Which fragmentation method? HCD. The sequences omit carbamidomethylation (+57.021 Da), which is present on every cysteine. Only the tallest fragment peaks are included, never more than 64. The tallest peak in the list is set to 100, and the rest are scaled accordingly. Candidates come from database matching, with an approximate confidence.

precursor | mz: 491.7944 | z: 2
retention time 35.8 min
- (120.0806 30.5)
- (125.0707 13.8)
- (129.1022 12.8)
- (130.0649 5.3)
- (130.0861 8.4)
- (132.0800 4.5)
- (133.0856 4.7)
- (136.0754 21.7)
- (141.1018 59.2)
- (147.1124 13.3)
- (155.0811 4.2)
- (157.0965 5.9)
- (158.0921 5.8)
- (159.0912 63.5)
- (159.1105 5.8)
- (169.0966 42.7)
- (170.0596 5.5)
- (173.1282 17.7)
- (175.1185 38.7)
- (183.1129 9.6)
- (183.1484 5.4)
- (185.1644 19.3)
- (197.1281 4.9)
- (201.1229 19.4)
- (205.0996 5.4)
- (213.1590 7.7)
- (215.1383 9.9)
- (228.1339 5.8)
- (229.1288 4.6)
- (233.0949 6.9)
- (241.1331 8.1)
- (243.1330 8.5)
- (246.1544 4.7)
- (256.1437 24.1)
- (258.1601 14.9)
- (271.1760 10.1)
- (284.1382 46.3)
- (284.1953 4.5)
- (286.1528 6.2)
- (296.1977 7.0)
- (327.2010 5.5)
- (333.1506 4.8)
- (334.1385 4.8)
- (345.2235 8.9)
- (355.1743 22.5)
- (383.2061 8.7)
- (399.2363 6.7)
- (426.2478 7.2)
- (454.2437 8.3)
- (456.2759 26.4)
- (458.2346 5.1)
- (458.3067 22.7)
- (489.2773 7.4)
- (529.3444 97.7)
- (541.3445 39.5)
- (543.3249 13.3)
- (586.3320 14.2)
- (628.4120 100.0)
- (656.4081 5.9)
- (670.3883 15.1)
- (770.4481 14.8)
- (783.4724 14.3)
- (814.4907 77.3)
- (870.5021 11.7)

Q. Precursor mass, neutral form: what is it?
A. 981.574 Da, calculated as (m/z − 1.00728) × 2.

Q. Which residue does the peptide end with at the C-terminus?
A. Arginine (R)

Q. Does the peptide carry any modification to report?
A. No reportable modification.

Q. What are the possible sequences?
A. {"APWVALVAR": "99%"}

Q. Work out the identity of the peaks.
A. a2 (141.1018), y1-NH3 (158.0921), imm. W (159.0912), b2 (169.0966), y1 (175.1185), internal LV-CO (185.1644), internal LV (213.1590), y2-NH3 (229.1288), y2 (246.1544), internal PW-CO (256.1437), internal WV-CO (258.1601), internal PW (284.1382), internal VAL (284.1953), internal WV (286.1528), y3 (345.2235), b3 (355.1743), internal PWV (383.2061), y7-NH3^2 (399.2363), a4 (426.2478), b4 (454.2437), y8^2 (456.2759), y4 (458.3067), y5 (529.3444), y6 (628.4120), y7 (814.4907)

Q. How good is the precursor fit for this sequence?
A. A theoretical m/z of 491.7953 puts the error at -1.8 ppm.